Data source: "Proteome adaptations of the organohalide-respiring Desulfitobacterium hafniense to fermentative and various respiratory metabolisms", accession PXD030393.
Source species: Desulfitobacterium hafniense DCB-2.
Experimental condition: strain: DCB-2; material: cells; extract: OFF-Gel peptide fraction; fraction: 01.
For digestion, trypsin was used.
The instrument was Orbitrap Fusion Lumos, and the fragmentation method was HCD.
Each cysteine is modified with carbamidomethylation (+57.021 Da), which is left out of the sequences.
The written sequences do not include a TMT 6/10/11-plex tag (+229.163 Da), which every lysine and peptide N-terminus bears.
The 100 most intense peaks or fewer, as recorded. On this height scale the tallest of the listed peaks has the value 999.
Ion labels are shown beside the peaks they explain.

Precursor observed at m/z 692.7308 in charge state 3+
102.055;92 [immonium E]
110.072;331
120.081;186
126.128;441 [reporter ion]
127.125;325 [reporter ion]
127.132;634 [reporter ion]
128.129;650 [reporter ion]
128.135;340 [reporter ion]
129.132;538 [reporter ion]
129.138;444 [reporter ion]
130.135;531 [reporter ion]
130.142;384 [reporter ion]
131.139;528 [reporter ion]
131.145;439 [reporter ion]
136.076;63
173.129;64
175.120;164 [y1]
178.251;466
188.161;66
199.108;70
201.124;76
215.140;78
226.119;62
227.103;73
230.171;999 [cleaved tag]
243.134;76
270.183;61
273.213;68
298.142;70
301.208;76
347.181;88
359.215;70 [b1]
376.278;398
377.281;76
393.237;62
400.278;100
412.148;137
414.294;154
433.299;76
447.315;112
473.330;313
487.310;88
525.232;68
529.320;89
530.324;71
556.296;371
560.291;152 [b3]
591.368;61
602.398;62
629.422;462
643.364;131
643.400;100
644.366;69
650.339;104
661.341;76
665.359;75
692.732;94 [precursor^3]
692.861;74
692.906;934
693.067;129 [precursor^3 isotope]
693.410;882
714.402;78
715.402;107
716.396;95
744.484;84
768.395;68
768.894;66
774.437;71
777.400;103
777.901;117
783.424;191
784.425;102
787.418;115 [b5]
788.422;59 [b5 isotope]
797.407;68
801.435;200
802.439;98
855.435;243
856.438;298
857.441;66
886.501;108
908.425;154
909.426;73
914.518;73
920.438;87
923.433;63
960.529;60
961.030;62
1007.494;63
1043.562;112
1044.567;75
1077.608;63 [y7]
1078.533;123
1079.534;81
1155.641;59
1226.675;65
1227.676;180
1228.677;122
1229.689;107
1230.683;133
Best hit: ENSINIVLTDSEKR
Conf.: 0.90
Molecular formula: C83[13C]8H156N22[15N]2O30
Error: +3.7 ppm
Backbone bonds with an ion: 5 of 13
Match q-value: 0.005
Protein match: Uncharacterized protein (Dhaf_0837, B8FX14)
Residues: 42-55
Taxon: Desulfitobacterium hafniense
Residues the ladder does not order: N2-S3, I4-N5, I6-V7, L8-K13